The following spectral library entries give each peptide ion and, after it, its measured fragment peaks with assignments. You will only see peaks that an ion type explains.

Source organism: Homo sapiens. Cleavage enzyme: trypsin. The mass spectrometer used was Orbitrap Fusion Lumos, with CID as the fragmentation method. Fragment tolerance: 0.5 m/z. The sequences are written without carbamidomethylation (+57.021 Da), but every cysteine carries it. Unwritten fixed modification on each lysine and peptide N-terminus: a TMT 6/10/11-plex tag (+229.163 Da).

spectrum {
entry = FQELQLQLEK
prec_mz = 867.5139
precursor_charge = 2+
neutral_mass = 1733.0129
        mz norm. int.        Ion
     858.9        999    p-H2O++
    1358.8        899         b9
     505.4        848   y2 or b2
     376.3        744         y1
    1116.6        731         b7
     634.4        730         b3
    1100.8        695         y7
     988.7        661         b6
     859.6        636         y5
     747.4        572         b4
     987.7        568         y6
     875.5        522         b5
    1229.9        499         y8
     746.5        450         y4
    1357.8        412         y9
     618.4        357         y3
     728.5        208     y4-H2O
     606.4        166         a3
    1211.8        158 b8-H2O or y8-H2O
    1340.8        144 b9-H2O or y9-NH3
     970.6        132 b6-H2O or y6-NH3
     719.6        109         a4
     349.2         97         a1
    1117.4         96    b7 iso1
    1230.8         96    y8 iso1
}
P(correct): 0.99

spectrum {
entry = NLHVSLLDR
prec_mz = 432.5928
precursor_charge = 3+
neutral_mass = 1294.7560
        mz norm. int.        Ion
     297.7        999       b3++
     603.4        968         y5
     347.2        440       b4++
     594.4        416         b3
     457.3        380         b2
     702.5        356         y6
     426.6        333   p-H2O+++
     390.9        302       b5++
     561.4        289       b8++
     516.4        181         y4
     403.3        147         y3
     381.8        113   b5-H2O++
     604.4        106    y5 iso1
     175.1         77         y1
     351.7         55       y6++
     420.5         52       y7++
     703.5         39    y6 iso1
     344.2         39         b1
     517.3         29    y4 iso1
     458.3         26    b2 iso1
     595.4         25    b3 iso1
     290.2         23         y2
}
P(correct): 0.99